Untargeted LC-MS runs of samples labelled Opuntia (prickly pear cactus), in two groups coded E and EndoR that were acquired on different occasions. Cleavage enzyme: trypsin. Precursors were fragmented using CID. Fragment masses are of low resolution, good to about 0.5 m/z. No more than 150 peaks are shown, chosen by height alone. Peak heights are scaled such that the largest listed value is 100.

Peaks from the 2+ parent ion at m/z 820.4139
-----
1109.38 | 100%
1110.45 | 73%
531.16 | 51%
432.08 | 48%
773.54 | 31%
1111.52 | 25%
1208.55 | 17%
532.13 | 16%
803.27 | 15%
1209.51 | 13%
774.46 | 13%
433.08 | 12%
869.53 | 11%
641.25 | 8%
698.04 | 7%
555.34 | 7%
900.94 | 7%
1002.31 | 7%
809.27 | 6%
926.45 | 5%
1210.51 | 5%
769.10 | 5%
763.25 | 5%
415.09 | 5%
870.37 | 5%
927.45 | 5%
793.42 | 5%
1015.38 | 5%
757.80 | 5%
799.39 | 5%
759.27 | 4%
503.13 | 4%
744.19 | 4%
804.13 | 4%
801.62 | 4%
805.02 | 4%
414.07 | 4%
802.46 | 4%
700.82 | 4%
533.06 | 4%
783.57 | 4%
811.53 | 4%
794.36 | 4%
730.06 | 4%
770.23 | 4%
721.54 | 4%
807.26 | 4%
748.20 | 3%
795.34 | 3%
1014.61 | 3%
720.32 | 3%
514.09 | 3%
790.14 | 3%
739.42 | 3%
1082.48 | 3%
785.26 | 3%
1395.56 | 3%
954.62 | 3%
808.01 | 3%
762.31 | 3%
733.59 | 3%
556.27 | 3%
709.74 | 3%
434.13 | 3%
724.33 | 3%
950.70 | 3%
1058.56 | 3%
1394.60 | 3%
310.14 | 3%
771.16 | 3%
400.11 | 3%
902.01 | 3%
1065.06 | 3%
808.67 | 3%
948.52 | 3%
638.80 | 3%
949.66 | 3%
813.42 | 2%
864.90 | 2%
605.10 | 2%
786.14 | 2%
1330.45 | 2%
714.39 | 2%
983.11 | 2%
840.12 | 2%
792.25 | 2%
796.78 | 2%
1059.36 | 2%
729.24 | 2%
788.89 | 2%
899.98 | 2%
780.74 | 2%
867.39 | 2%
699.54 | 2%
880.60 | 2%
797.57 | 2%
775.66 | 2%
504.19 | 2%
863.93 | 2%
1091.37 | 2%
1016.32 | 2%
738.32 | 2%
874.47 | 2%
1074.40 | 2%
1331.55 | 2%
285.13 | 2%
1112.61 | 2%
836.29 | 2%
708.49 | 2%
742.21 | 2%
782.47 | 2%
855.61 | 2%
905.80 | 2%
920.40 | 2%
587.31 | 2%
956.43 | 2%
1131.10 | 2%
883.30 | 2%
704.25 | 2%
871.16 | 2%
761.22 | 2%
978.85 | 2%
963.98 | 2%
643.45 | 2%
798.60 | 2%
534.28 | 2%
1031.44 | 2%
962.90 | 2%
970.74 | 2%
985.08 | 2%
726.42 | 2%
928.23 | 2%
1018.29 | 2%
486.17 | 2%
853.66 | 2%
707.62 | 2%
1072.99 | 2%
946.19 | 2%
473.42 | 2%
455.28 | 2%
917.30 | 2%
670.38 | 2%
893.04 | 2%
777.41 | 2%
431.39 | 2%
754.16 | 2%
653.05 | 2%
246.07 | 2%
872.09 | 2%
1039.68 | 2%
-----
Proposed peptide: NMWVPEYPTLVYK 0.98
Theoretical neutral mass: 1638.8116 Da | Share of listed intensity explained: 44% | Cleavages seen: 5 of 12 | Observed mass: 1638.813 Da | Order not fixed by the main ion series: N1-M2, P5-Y7, P8-V11, Y12-K13
Fragment assignments:
| m/z | ion |
|---|---|
| 310.14 | y2 |
| 414.07 | b3-H2O |
| 415.09 | b3-NH3 |
| 432.08 | b3 |
| 433.08 | b3 M+1 |
| 503.13 | a4 |
| 514.09 | b4-NH3 |
| 531.16 | b4 |
| 532.13 | b4 M+1 |
| 720.32 | y6 |
| 1109.38 | y9 |
| 1110.45 | y9 M+1 |
| 1208.55 | y10 |
| 1209.51 | y10 M+1 |
| 1330.45 | b11 |
| 1331.55 | b11 M+1 |
| 1394.60 | y11 |